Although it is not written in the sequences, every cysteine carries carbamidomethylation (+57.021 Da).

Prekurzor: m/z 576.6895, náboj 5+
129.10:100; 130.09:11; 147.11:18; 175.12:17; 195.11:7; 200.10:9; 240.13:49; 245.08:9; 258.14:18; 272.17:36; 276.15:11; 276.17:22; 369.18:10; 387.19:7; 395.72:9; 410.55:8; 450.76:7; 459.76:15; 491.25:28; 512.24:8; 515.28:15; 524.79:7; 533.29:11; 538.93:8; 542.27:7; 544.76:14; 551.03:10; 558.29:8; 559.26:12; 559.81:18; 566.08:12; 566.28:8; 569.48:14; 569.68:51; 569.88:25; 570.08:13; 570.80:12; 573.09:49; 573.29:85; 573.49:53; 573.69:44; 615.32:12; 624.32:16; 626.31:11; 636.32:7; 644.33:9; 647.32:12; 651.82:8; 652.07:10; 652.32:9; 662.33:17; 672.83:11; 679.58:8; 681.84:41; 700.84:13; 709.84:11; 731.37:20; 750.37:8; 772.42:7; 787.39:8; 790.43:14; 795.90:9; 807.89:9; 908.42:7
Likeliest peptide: EKEKKEEEKMEVDEAEKKEEKEK [very strong, 99%]
PTMs: none
Theoretical neutral mass: 2878.4117 Da
Intensity explained: 66%
Bonds covered: 15 of 22
Taxon: Homo sapiens
Neutral mass: 2878.411 Da
Order not shown by the fragments: E1-K2, K5-E6, E7-M10, A15-E16, E20-K21
Interpreted peaks: 129.10 is y1-H2O; 130.09 is y1-NH3; 147.11 is y1; 240.13 is b2-H2O; 245.08 is int(DE); 258.14 is b2; 276.15 is y2; 369.18 is b3-H2O; 387.19 is b3; 395.72 is y6^2+; 450.76 is y7-H2O^2+; 459.76 is y7^2+; 515.28 is b4; 533.29 is y4; 559.81 is y9^2+; 570.80 is b9-H2O^2+; 573.09 is precursor-H2O^5+; 573.29 is precursor-NH3^5+; 573.49 is precursor-NH3^5+ iso1; 573.69 is precursor-NH3^5+ iso2; 615.32 is y10-H2O^2+; 624.32 is y10^2+; 636.32 is b10-H2O^2+; 644.33 is y5-H2O; 662.33 is y5; 672.83 is y11-H2O^2+; 681.84 is y11^2+; 700.84 is b11-H2O^2+; 709.84 is b11^2+; 731.37 is y12^2+; 750.37 is b12-H2O^2+; 772.42 is b6; 790.43 is y6; 795.90 is y13^2+; 807.89 is b13-H2O^2+; 908.42 is b15-NH3^2+

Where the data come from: Organism(s): Homo sapiens. Sample details: clinical group: histologically normal; time: fetal; material: heart; extract: basic reversed-phase peptide fractionation; method: basic reversed-phase fractionation, LTQ Orbitrap Elite; fraction: 21. Digestion protease: trypsin. Precursors were fragmented using HCD.